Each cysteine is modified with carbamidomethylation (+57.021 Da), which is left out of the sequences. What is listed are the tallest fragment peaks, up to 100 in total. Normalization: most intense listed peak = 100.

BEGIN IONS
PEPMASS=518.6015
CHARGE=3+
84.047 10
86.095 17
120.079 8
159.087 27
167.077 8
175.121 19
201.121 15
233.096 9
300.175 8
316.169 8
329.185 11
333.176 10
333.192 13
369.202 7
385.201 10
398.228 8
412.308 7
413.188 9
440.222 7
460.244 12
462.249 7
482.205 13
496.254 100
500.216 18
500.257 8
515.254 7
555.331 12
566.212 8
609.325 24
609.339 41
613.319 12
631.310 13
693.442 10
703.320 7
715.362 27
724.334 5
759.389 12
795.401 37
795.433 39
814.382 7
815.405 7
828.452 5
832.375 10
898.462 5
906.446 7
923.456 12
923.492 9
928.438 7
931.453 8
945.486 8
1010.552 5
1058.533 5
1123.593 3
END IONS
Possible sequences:
#1 EMGLSLQWLYSAR (prob. 99%)
Calculated monoisotopic mass: 1552.7708 Da | Precursor error: +7.6 ppm | Bond coverage: 7 of 12 | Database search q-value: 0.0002 | Source protein: Transferrin receptor protein 1 (TFRC, P02786) | Organism: Homo sapiens | Neutral mass: 1552.783 Da | Order not shown by the fragments: E1-L4, S5-L6, S11-A12
Fragment annotation:
- 496.25: y4
- 609.34: y5
- 795.40: y6
- 175.12: y1
- 500.22: b5-H2O
- 86.10: imm. L/I
- 333.19: y3
- 631.31: b6
- 923.46: y7
- 329.19: internal-SLQ
- 233.10: a2
- 413.19: b4-H2O
- 928.44: b8-NH3
- 906.45: y7-NH3
- 462.25: y7 2+
- 1058.53: b9
- 1123.59: y9

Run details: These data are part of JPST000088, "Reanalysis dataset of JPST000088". The sample analysed here came from Homo sapiens. The protein sample was treated with trypsin for digestion. MS instrument: TripleTOF 5600.